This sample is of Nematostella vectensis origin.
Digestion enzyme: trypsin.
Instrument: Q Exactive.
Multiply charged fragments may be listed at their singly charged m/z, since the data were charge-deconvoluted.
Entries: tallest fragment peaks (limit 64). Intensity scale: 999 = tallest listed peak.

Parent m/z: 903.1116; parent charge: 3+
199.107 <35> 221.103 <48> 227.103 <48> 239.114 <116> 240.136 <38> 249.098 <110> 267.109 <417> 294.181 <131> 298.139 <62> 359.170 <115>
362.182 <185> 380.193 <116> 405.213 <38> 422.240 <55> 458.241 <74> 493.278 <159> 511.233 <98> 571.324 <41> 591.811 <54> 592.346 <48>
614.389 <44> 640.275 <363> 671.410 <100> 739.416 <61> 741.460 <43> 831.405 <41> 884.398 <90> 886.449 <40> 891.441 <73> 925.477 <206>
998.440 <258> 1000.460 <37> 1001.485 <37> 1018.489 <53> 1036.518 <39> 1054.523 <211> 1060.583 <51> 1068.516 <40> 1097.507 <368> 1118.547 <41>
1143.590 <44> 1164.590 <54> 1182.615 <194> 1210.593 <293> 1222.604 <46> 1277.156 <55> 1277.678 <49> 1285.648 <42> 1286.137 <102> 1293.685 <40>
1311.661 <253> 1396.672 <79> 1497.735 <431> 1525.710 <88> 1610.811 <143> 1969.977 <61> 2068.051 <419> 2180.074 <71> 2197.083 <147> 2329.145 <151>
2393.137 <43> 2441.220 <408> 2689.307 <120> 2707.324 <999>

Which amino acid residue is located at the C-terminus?
Lysine, written K.

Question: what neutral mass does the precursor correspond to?
2706.313 Da. Working: subtract the proton mass 1.00728 from the m/z, then multiply by 3.

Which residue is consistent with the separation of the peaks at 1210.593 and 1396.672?
Gap 186.079: tryptophan (W), residue mass 186.079.

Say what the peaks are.
ion	m/z
prec	2707.324
y12	1497.735
y17	2068.051
b2	267.109
y20	2441.220
b9	1097.507
b5	640.275
b10	1210.593
b8	998.440
y11	1311.661
y9	1054.523
y8	925.477
y10	1182.615
b3-H2O	362.182
y4	493.278
y18	2197.083
y13	1610.811
y2	294.181
a2	239.114
b3	380.193
int. PFN	359.170
b2-H2O	249.098
b4	511.233
b7	884.398
b12	1525.710
b11	1396.672
int. PFNV	458.241
y18-NH3	2180.074
y6	739.416
y3	422.240
y10++	591.811
int. EP	227.103
y5	592.346
int. PFNVL	571.324
y9-H2O	1036.518
y3-NH3	405.213
int. EP-CO	199.107

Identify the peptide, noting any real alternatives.
HELMEPFNVLWEKEGEFVAQFK
Assignment confidence: 99%
Could also be: none in contention

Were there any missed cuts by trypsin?
After K13; 1 in total.

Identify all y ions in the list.
y2, y3, y4, y5, y6, y8, y9, y10, y11, y12, y13, y17, y18 and y20.

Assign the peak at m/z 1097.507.
mz=1097.507; ion=b9; description=the first 9 residues (HELMEPFNV), charge 1+

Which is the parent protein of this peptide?
Peptidase M24 domain-containing protein (NEMVEDRAFT_v1g171629, A7SKM1), residues 302 to 323.